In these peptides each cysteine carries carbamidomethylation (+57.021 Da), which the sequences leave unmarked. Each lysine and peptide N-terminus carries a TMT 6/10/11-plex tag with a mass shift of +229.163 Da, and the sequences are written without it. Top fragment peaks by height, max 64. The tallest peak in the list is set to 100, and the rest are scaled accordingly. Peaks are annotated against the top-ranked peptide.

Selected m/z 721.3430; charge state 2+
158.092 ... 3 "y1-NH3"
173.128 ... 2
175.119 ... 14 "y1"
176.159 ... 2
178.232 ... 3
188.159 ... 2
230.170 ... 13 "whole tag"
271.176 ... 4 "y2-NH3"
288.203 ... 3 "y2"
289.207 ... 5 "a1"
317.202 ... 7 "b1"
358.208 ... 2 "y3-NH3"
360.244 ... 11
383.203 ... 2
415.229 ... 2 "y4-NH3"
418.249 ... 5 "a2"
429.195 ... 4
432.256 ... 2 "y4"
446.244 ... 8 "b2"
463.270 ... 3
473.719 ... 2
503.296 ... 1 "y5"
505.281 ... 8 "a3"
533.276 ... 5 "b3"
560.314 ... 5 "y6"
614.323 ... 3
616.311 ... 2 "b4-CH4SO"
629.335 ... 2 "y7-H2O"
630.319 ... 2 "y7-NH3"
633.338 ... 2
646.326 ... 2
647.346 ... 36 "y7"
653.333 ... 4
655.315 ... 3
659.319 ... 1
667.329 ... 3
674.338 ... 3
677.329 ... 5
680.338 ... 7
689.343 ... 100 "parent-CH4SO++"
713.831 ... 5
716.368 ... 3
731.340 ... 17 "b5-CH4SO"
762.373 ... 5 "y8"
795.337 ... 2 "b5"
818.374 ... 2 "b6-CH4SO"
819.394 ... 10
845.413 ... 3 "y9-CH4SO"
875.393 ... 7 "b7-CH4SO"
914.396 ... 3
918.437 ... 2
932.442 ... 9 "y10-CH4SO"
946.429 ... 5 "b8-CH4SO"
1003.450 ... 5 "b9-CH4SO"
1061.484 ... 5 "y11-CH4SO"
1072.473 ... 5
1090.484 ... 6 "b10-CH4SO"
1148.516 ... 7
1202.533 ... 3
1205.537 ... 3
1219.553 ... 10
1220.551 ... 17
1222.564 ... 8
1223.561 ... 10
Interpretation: SESM[Oxidation]DSGAGSIR, 99%
Modified residues: oxidation on M4; Share of listed intensity explained: 66%; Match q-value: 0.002; Observed mass: 1440.671 Da; Specificity: one end was not made by the enzyme; Residues whose order the peaks leave open: G9-S10

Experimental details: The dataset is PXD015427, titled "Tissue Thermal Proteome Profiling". Material from Rattus norvegicus was analysed. Digestion protease: trypsin. Note that the data were acquired on Q Exactive with HCD fragmentation.